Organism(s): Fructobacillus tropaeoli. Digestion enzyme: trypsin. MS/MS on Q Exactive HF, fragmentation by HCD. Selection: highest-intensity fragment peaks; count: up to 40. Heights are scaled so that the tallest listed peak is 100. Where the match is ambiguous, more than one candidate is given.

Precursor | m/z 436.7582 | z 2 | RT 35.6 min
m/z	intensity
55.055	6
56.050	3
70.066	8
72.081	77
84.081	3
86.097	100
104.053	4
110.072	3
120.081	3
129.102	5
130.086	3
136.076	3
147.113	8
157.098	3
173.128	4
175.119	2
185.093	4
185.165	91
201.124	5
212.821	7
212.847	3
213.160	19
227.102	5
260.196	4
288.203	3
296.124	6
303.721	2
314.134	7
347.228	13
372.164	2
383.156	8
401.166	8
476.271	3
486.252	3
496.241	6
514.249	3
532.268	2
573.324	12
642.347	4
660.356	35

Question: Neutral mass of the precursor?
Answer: M = (m/z − 1.00728) × 2 = 871.502 Da.

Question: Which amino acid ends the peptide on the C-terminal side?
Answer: Residue: lysine (K).

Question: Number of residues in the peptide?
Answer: 8 residues.

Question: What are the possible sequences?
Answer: VISPESLK
Estimated confidence: very high, 99%

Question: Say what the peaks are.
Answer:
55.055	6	none
56.050	3	none
70.066	8	imm(P)
72.081	77	imm(V)
84.081	3	imm(K-NH3)
86.097	100	imm(L/I)
104.053	4	none
110.072	3	none
120.081	3	none
129.102	5	y1-H2O
130.086	3	y1-NH3
136.076	3	none
147.113	8	y1
157.098	3	SP-CO internal
173.128	4	IS-CO internal
175.119	2	none
185.093	4	SP internal
185.165	91	a2
201.124	5	IS internal
212.821	7	none
212.847	3	none
213.160	19	b2
227.102	5	PE internal
260.196	4	y2
288.203	3	none
296.124	6	SPE-H2O internal
303.721	2	none
314.134	7	SPE internal
347.228	13	y3
372.164	2	none
383.156	8	none
401.166	8	SPES internal
476.271	3	y4
486.252	3	none
496.241	6	none
514.249	3	none
532.268	2	none
573.324	12	y5
642.347	4	y6-H2O
660.356	35	y6

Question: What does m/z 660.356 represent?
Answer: Peak at m/z 660.356, assigned y6: the last 6 residues (SPESLK), charge 1+.